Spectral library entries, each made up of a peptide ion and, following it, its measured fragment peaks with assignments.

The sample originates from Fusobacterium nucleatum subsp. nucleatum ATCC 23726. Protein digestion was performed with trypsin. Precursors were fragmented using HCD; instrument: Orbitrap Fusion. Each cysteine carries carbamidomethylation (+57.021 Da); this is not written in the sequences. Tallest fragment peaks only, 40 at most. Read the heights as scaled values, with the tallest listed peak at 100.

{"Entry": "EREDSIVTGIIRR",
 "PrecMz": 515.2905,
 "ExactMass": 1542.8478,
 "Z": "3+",
 "peakList": [[171.15, 44], [173.44, 39], [175.12, 71, "y1"], [199.18, 26], [240.13, 22], [245.08, 15, "int. ED"], [286.14, 15], [288.20, 21], [344.15, 16], [358.23, 22, "y6 2+"], [407.77, 20, "y7 2+"], [472.27, 45, "y12 3+"], [484.28, 17], [507.82, 33, "y9 2+"], [509.29, 79, "p-H2O 3+"], [510.28, 15], [530.22, 20, "b4"], [565.34, 24, "y10 2+"], [583.34, 20], [594.80, 15], [595.30, 16], [597.38, 24, "y5-NH3"], [614.41, 20, "y5"], [617.25, 55, "b5"], [627.30, 17], [629.86, 28, "y11 2+"], [664.36, 22], [664.85, 36], [685.37, 21, "b12 2+"], [694.38, 18], [698.43, 49, "y6-NH3"], [699.41, 22], [702.34, 24, "a6"], [713.36, 16], [715.45, 26, "y6"], [721.37, 16], [721.88, 26], [730.34, 61, "b6"], [746.44, 100], [829.40, 21, "b7"]]}
Match confidence: confident, 98%

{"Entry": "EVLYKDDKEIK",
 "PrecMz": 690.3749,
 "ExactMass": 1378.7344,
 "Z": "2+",
 "peakList": [[129.10, 58, "y1-H2O"], [130.09, 21, "y1-NH3"], [136.08, 26, "Y immonium"], [147.11, 41, "y1"], [173.46, 21], [183.11, 19], [201.12, 100, "a2"], [211.11, 17, "b2-H2O"], [229.12, 90, "b2"], [249.16, 16], [260.20, 41, "y2"], [292.17, 14, "int. YK"], [324.19, 13, "b3-H2O"], [342.20, 26, "b3"], [371.23, 10, "y3-H2O"], [438.25, 10, "y7 2+"], [487.25, 15, "b4-H2O"], [488.21, 10], [517.34, 21, "y4"], [519.78, 19, "y8 2+"], [576.32, 25, "y9 2+"], [598.29, 12], [601.29, 12], [616.30, 12], [632.36, 17, "y5"], [653.33, 22], [673.35, 11], [681.37, 18, "p-H2O 2+"], [681.88, 21, "p-H2O 2+ M+1"], [729.38, 18, "y6-H2O"], [747.39, 38, "y6"], [761.35, 12], [779.37, 13], [874.44, 11], [875.48, 59, "y7"], [892.45, 24], [1005.53, 11], [1038.55, 51, "y8"], [1102.55, 15, "b9-H2O"], [1151.63, 27, "y9"]]}
Match confidence: confident, 99%

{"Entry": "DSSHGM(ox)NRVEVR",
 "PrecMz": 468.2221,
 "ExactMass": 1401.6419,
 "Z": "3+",
 "peakList": [[129.10, 9], [130.05, 10], [157.06, 9], [173.45, 11], [175.07, 29, "a2"], [175.12, 19, "y1"], [184.07, 11], [185.06, 18, "b2-H2O"], [202.08, 13], [203.07, 12, "b2"], [225.10, 12], [230.08, 36], [234.15, 27], [254.15, 8], [274.19, 52, "y2"], [301.12, 23], [345.18, 11], [350.53, 50], [371.86, 27, "y9 3+"], [379.54, 15], [400.87, 9, "y10 3+"], [403.23, 12, "y3"], [408.55, 12], [428.24, 8], [429.88, 10, "y11 3+"], [434.23, 15], [440.89, 8], [441.22, 10], [446.89, 21, "p-CH4SO 3+"], [456.76, 100, "y8-CH4SO 2+"], [488.75, 37, "y8 2+"], [502.30, 9, "y4"], [516.77, 8], [525.29, 57, "y9-CH4SO 2+"], [535.27, 50], [557.29, 15, "y9 2+"], [568.80, 45], [634.34, 27], [639.32, 12], [705.38, 22]]}
Match confidence: confident, 99%

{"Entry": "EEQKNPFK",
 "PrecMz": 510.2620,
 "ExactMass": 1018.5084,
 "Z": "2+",
 "peakList": [[101.07, 15, "Q immonium"], [102.05, 14, "a1"], [120.08, 41, "F immonium"], [129.10, 100, "y1-H2O"], [130.09, 43, "y1-NH3"], [136.08, 17], [143.12, 16], [147.11, 74, "y1"], [173.43, 16], [195.08, 13], [217.13, 15], [230.15, 15], [231.10, 27, "a2"], [233.17, 23], [234.17, 25], [240.13, 18], [241.08, 24, "b2-H2O"], [244.17, 13], [248.16, 80], [261.16, 17], [262.16, 21], [294.18, 24, "y2"], [301.13, 25], [369.14, 14, "b3-H2O"], [372.21, 12], [372.71, 22, "y6-NH3 2+"], [391.24, 68, "y3"], [478.27, 56], [479.27, 12], [497.24, 20, "b4-H2O"], [501.26, 46, "p-H2O 2+"], [505.28, 29, "y4"], [593.28, 17], [594.26, 21], [611.29, 40, "b5-H2O"], [629.29, 15, "b5"], [633.37, 21, "y5"], [655.39, 13], [744.41, 19, "y6-NH3"], [761.44, 18, "y6"]]}
Match confidence: confident, 99%